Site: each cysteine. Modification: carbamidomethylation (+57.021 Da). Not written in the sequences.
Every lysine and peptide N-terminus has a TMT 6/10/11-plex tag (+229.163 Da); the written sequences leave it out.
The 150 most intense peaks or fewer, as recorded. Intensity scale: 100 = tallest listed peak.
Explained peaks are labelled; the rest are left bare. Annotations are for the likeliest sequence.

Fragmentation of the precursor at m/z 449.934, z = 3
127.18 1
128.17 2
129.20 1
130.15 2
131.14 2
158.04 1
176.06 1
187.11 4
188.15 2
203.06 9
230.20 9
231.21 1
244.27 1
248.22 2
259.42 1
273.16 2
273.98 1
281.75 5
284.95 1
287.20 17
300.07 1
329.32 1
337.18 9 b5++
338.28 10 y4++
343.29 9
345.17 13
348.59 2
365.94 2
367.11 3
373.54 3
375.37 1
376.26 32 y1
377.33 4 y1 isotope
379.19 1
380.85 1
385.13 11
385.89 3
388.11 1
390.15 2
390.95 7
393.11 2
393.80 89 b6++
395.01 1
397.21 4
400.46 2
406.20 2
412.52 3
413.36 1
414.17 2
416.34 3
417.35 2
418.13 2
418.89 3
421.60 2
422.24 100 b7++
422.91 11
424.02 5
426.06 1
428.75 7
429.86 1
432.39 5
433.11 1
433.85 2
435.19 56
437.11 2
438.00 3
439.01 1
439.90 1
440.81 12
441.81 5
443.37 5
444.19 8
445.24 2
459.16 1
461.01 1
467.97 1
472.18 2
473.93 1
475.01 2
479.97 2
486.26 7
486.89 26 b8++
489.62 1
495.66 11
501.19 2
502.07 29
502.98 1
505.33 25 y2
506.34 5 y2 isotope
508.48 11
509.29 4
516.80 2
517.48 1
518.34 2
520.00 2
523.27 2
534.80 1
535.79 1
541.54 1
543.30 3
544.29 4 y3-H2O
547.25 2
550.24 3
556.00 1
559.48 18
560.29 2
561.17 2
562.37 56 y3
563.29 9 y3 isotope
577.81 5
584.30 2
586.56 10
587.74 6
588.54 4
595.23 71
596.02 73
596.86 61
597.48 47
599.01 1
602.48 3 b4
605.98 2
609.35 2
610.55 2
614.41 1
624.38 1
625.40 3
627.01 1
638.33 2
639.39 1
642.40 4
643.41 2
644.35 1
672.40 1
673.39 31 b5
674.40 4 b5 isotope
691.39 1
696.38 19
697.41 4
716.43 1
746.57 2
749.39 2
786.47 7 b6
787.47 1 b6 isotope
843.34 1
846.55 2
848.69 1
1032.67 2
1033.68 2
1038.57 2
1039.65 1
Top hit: AATEALGEK
Posterior probability: 99%
Modified residues: only the fixed ones; Matched intensity: 35%; Cleavages seen: 5 of 8; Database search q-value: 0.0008; Measured neutral mass: 1346.780 Da

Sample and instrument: The sample was prepared from Homo sapiens. Recorded for this sample: fraction: 18. enzyme=trypsin. Instrument: Orbitrap Fusion Lumos (fragmentation by CID). MS2 resolution: low (0.5 m/z tolerance).